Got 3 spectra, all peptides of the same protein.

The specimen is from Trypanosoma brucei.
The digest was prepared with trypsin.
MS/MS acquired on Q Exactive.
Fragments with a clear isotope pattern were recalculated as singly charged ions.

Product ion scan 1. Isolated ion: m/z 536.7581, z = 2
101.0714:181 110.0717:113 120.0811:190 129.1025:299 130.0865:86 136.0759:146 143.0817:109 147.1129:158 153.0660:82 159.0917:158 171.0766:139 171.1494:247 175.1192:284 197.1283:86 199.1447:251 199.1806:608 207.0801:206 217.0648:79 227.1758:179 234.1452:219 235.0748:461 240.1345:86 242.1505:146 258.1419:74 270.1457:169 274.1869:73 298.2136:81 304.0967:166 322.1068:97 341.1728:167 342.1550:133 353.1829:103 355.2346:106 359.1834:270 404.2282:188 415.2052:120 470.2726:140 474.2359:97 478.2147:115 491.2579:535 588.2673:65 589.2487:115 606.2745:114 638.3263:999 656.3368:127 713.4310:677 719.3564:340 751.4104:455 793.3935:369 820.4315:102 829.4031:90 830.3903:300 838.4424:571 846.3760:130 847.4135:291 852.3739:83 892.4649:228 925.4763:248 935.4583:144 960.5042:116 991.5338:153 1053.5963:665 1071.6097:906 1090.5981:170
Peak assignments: y1 = 175.1192; y4 = 404.2282; y5 = 491.2579; y6 = 638.3263; y7 = 751.4104; y8 = 838.4424; y9 = 925.4763; b2 = 235.0748; b3 = 322.1068; y5-17 = 474.2359; y8-18 = 820.4315; b2-64 = 171.0766; b2-18 = 217.0648; b3-18 = 304.0967; a2 = 207.0801; imm. F = 120.0811
Possible identities:
  M[Oxidation]SSLFSGATR (99%)

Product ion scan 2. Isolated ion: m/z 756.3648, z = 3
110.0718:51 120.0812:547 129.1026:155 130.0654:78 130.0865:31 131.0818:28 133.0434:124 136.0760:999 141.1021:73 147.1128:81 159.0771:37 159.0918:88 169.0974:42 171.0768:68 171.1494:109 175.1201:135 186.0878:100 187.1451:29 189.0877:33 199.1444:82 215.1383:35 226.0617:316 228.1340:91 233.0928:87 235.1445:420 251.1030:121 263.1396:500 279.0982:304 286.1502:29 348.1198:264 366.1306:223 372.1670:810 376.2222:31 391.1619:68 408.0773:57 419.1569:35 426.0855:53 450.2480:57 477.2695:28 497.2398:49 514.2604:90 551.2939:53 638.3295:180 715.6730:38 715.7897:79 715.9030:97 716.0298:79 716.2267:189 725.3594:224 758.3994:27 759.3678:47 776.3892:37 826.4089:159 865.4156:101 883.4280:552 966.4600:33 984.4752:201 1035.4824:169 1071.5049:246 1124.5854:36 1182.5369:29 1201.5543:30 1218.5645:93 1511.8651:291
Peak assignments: y1 = 175.1201; y3 = 450.2480; y4 = 551.2939; y5 = 638.3295; y6 = 725.3594; y7 = 826.4089; y8 = 883.4280; y9 = 984.4752; y10 = 1071.5049; y11 = 1218.5645; b2 = 263.1396; b3 = 376.2222; b4 = 477.2695; b7 = 776.3892; y2-17 = 286.1502; y8-18 = 865.4156; y9-18 = 966.4600; y11-17 = 1201.5543; b7-17 = 759.3678; a2 = 235.1445; internal TG-28 = 131.0818; internal TG = 159.0771; internal ST-18 = 171.0768; internal AN = 186.0878; internal IT-28 = 187.1451; internal ST = 189.0877; internal IT = 215.1383; internal NL = 228.1340; imm. F = 120.0812; imm. C(cam) = 133.0434; imm. Y = 136.0760
Possible identities:
  VYITANNLC[Carbamidomethyl]FSTGTSSTFQR (99%)

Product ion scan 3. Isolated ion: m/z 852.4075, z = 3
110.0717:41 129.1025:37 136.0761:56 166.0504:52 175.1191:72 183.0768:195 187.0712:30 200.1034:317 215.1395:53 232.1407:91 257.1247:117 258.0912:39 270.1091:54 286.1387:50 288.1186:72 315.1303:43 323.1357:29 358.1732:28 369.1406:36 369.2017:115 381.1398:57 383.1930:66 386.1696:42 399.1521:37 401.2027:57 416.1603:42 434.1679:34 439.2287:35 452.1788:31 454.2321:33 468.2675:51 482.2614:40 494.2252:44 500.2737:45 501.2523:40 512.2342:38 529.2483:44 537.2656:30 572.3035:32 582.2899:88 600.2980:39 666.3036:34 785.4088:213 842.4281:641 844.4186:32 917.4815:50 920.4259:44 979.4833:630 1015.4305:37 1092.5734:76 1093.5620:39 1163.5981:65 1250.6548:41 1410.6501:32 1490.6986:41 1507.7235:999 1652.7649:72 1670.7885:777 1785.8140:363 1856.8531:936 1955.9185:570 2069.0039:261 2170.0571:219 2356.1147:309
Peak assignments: y1 = 175.1191; y2 = 232.1407; y3 = 369.2017; y4 = 468.2675; y7 = 785.4088; y8 = 842.4281; y9 = 979.4833; y10 = 1092.5734; y11 = 1163.5981; y14 = 1507.7235; y15 = 1670.7885; y16 = 1785.8140; y17 = 1856.8531; y18 = 1955.9185; y19 = 2069.0039; y20 = 2170.0571; y22 = 2356.1147; b2 = 200.1034; b3 = 257.1247; b4 = 386.1696; b6 = 600.2980; y14-17 = 1490.6986; y15-18 = 1652.7649; b2-17 = 183.0768; b4-17 = 369.1406; b6-18 = 582.2899; a4 = 358.1732; a6 = 572.3035; internal GE = 187.0712; internal TL = 215.1395; internal PC[Carbamidomethyl] = 258.0912; internal GET-18 = 270.1091; internal VAD = 286.1387; internal GET = 288.1186; internal QGE = 315.1303; internal GETL = 401.2027; internal PC[Carbamidomethyl]SA = 416.1603; internal PC[Carbamidomethyl]SAI = 529.2483; internal PC[Carbamidomethyl]SAIH = 666.3036; imm. H = 110.0717; imm. Y = 136.0761
Possible identities:
  AQGETLVADYPC[Carbamidomethyl]SAIHGPGYVHGR (99%)

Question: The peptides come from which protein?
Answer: GRAM domain-containing protein (Tb09.160.5200, Q38EN1).

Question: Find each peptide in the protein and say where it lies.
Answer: MSSLFSGATR (75-84), AQGETLVADYPCSAIHGPGYVHGR (133-156), VYITANNLCFSTGTSSTFQR (157-176).

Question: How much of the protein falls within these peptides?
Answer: Coverage = 54/295 residues = 18%.